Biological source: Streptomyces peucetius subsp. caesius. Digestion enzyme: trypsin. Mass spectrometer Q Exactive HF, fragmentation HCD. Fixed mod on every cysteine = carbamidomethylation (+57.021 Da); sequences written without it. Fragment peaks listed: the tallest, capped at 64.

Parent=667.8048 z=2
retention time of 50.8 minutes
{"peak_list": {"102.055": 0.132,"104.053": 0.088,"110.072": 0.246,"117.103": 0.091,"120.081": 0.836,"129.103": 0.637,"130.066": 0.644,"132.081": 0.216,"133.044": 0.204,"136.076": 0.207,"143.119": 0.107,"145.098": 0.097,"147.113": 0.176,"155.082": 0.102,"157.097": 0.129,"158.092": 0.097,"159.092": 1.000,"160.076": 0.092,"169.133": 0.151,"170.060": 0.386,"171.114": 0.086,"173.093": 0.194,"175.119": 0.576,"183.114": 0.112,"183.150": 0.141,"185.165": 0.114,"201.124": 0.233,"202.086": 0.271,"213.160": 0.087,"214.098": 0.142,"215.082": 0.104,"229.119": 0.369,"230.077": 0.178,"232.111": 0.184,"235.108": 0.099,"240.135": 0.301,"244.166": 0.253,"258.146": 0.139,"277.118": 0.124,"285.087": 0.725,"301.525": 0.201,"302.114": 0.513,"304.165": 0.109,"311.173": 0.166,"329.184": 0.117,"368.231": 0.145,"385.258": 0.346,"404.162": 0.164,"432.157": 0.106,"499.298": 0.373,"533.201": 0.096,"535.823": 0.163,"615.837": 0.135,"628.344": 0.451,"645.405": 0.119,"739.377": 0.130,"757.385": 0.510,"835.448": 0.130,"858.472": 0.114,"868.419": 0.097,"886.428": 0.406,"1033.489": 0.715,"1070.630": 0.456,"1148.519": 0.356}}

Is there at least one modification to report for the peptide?
None to report.

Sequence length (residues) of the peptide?
Length: 10 residues.

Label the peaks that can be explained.
102.055 immonium E | 120.081 immonium F | 158.092 y1-NH3 | 159.092 immonium W | 175.119 y1 | 277.118 int. FE | 302.114 b2 | 368.231 y3-NH3 | 385.258 y3 | 499.298 y4 | 628.344 y5 | 739.377 y6-H2O | 757.385 y6 | 868.419 y7-H2O | 886.428 y7 | 1033.489 y8 | 1148.519 y9

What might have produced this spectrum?
WDFEEENPLR
Reliability: 99%

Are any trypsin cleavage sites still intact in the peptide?
No site was missed.